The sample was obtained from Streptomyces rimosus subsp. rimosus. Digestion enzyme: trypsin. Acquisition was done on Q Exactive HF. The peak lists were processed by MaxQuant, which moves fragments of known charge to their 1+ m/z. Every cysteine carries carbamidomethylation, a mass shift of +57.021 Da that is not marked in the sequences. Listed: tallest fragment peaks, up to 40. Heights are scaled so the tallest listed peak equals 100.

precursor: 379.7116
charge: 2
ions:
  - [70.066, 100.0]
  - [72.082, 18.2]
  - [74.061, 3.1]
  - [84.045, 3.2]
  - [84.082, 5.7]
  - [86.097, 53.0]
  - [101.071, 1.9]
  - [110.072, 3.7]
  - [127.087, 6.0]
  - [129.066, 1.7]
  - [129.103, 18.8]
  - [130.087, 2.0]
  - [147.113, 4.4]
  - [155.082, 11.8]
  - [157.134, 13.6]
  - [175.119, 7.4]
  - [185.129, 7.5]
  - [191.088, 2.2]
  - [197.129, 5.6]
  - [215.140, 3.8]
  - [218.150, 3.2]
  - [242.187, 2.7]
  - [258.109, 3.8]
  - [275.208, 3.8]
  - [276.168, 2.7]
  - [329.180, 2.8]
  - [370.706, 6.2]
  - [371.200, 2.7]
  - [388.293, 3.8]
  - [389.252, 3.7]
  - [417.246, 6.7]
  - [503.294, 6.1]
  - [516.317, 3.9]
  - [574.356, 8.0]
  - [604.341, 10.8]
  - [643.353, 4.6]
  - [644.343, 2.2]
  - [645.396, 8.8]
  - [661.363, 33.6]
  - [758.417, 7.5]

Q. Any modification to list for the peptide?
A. No reportable modification.

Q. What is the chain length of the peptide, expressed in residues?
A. A total of 7 residues.

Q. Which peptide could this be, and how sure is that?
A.
1. PGTNLTR 99%

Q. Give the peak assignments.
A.
70.066  P immonium
86.097  L/I immonium
661.363  y6
155.082  b2
604.341  y5
758.417  parent
175.119  y1
370.706  parent-H2O 2+
503.294  y4
127.087  a2
197.129  int(LT-H2O)
643.353  y6-H2O
215.140  int(LT)
389.252  y3
74.061  T immonium
371.200  parent-NH3 2+
276.168  y2
644.343  y6-NH3

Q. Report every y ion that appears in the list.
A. y1, y2, y3, y4, y5 and y6.

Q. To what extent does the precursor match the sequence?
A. Expected m/z 379.7114; deviation +0.5 ppm.